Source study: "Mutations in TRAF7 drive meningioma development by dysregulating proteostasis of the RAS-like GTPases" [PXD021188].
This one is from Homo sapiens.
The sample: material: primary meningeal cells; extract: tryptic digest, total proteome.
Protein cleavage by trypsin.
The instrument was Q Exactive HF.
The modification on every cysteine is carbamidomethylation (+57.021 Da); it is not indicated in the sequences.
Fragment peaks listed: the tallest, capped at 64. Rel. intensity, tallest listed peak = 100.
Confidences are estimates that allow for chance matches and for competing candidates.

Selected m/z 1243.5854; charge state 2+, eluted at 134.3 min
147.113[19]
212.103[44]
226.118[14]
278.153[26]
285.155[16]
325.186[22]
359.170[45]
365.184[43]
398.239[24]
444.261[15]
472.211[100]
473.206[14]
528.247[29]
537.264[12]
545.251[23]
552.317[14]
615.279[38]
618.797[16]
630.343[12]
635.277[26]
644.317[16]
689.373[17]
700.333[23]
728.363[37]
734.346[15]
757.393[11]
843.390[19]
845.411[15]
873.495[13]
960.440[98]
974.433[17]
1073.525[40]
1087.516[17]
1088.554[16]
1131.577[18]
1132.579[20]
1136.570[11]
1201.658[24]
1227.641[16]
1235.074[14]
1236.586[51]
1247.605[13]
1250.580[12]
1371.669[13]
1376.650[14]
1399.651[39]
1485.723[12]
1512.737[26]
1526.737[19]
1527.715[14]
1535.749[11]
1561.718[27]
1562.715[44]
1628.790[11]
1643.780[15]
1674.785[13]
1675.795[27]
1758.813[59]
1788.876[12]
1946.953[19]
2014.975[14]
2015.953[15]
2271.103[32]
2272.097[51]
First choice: RAEDYPIDLYYLMDLSYSMK [0.99]
PTMs: none
Theoretical neutral mass: 2485.1545 Da
Precursor mass error: +0.7 ppm
Cleavages seen: 15 of 19
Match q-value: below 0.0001
Protein's organism: Homo sapiens
Precursor neutral mass: 2485.156 Da
Order not shown by the fragments: R1-D4, P6-I7
Fragment matches: 147.113 y1 +K; 278.153 y2 +M; 365.184 y3 +S; 528.247 y4 +Y; 615.279 y5 +S; 728.363 y6 +L; 843.390 y7 +D; 974.433 y8 +M; 1087.516 y9 +L; 1250.580 y10 +Y; 1526.737 y12 +LY; 472.211 b4; 635.277 b5 +Y; 845.411 b7 +PI; 960.440 b8 +D; 1073.525 b9 +L; 1236.586 b10 +Y; 618.797 b10(2+); 1399.651 b11 +Y; 700.333 b11(2+); 1512.737 b12 +L; 1643.780 b13 +M; 1758.813 b14 +D; 1235.074 prec-NH3(2+)